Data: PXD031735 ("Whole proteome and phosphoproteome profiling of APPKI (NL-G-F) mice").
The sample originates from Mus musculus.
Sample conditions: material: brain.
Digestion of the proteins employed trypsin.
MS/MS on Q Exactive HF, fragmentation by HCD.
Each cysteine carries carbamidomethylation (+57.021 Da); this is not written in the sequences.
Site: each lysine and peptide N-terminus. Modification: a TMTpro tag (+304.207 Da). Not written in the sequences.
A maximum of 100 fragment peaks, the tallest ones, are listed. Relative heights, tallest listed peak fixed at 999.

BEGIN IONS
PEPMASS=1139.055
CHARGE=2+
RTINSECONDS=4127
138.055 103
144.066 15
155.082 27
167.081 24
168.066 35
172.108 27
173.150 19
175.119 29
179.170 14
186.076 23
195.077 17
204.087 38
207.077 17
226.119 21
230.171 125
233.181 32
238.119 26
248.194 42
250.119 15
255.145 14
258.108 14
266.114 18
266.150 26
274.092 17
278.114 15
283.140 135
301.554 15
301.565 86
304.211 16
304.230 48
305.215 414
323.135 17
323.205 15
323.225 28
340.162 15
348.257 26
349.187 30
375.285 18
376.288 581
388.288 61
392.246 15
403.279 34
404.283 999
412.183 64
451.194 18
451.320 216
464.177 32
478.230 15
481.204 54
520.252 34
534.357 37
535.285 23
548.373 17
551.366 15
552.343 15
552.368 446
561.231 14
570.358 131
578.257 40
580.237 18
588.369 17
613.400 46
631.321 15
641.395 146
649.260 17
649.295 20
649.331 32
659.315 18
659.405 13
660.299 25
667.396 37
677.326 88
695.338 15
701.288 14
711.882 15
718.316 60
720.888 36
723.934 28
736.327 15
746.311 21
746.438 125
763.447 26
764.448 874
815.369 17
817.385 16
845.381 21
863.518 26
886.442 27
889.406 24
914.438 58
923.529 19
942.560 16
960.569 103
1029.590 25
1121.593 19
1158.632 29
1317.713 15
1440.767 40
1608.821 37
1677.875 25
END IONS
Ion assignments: y1 = 451.32 | y2 = 552.37 | y3 = 667.40 | y4 = 764.45 | y5 = 863.52 | y6 = 960.57 | b1 = 404.28 | y2-H2O = 534.36 | y4-H2O = 746.44 | y6-H2O = 942.56 | y7-H3PO4 = 1029.59 | y8-H3PO4 = 1158.63 | y11-H3PO4 = 1440.77 | y11-H3PO4^2 = 720.89 | b3-H3PO4 = 570.36 | b4-H3PO4 = 641.40 | b7-H3PO4 = 923.53 | a1 = 376.29 | PG internal = 155.08 | APG internal = 226.12 | QE internal = 258.11 | PGQ internal = 283.14 | PGQE internal = 412.18 | intact tag = 305.22
Top candidate: VPS[+79.9663]APGQES[+79.9663]PVPDTK (prob. 0.99)
Mods: phosphorylation on S3 and phosphorylation on S9
Chemical formula: C81[13C]14H157N19[15N]4O36P2
Calculated monoisotopic mass: 2276.0988 Da
Explained intensity: 68%
Bond coverage: 7 of 14
Species: Mus musculus